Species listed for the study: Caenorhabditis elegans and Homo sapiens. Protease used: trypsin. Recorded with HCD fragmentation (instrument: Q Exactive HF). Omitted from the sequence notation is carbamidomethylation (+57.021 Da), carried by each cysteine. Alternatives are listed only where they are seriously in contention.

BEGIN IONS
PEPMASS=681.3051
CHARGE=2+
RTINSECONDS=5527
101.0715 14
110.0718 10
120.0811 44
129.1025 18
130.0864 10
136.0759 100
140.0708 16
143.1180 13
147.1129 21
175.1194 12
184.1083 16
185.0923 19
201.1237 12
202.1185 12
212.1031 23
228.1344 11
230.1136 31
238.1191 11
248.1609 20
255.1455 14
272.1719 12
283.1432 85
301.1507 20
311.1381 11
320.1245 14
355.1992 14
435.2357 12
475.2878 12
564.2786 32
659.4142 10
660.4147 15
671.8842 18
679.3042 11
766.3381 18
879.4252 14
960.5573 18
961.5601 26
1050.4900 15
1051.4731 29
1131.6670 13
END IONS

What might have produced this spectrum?
- YFGDLSN[Deamidated]EYPR (firm, 99%)

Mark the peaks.
120.0811 is imm(F); 136.0759 is imm(Y); 175.1194 is y1+; 201.1237 is int(LS); 255.1455 is y2-NH3+; 272.1719 is y2+; 283.1432 is a2+; 311.1381 is b2+; 320.1245 is int(FGD); 435.2357 is y3+; 564.2786 is y4+; 679.3042 is y5+; 766.3381 is y6+; 879.4252 is y7+; 1051.4731 is y9+

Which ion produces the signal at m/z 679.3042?
Ion: y5+. m/z: 679.3042. Corresponds to the last 5 residues (NEYPR), charge 1+.